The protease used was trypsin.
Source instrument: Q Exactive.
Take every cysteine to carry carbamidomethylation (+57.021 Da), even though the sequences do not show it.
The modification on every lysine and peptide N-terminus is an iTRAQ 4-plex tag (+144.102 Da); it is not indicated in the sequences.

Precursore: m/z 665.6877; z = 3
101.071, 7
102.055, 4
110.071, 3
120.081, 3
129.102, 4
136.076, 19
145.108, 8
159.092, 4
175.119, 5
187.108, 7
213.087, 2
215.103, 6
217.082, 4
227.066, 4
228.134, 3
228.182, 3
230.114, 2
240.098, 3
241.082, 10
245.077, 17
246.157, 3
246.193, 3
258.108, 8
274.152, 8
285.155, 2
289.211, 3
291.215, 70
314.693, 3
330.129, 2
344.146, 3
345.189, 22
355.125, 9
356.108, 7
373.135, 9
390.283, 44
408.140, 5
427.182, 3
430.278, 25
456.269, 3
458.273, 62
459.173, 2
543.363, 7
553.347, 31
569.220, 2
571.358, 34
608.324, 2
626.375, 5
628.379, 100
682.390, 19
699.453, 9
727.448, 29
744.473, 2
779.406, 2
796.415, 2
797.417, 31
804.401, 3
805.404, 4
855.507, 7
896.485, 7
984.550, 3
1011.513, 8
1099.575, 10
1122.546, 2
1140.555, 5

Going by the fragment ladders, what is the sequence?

The neutral mass calculated from the precursor m/z 665.6877 and charge 3+ is 1994.041 Da.

y series from the C-terminal end, starting value H2O + H+ (19.018):
y1 291.215: +272.197 = K(+144.10)
y2 390.283: +99.068 = V
y3 553.347: +163.064 = Y
y4 682.390: +129.043 = E
y5 797.417: +115.027 = D
y6 896.485: +99.068 = V
y7 1011.513: +115.028 = D
y8 1140.555: +129.042 = E
Delta mass, final y ion to intact peptide (MH+): 854.49 = an unassigned stretch

b-ion ladder, read starting at the N-terminus, from a single proton (1.007):
b1 274.152: +273.145 = E with the terminal +144.10
b2 345.189: +71.037 = A
b3 458.273: +113.084 = L/I
b4 571.358: +113.085 = L/I
b5 628.379: +57.021 = G
b6 727.448: +99.069 = V
b7 855.507: +128.059 = Q
b8 984.550: +129.043 = E
b9 1099.575: +115.025 = D

The sequence assigned to this spectrum is EALLGVQEDVDEYVK, and its computed mass is 1994.045 Da. Note that the steps do not separate L from I.

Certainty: secure, 99%
Matched peaks: 291.215 y1 | 390.283 y2 | 553.347 y3 | 682.390 y4 | 797.417 y5 | 896.485 y6 | 1011.513 y7 | 1140.555 y8 | 274.152 b1 | 345.189 b2 | 458.273 b3 | 571.358 b4 | 628.379 b5 | 727.448 b6 | 855.507 b7 | 984.550 b8 | 1099.575 b9 | 779.406 y5-H2O | 1122.546 y8-H2O | 246.157 a1 | 430.278 a3 | 543.363 a4 | 699.453 a6 | 187.108 int. DV-CO | 215.103 int. DV | 217.082 int. ED-CO | 227.066 int. ED-H2O | 228.134 int. VQ | 230.114 int. QE-CO | 240.098 int. QE-H2O | 245.077 int. ED | 258.108 int. QE | 285.155 int. GVQ | 330.129 int. DVD | 344.146 int. EDV | 355.125 int. QED-H2O | 373.135 int. QED | 408.140 int. DEY | 459.173 int. EDVD | 101.071 immonium Q | 102.055 immonium E | 136.076 immonium Y | 145.108 cleaved tag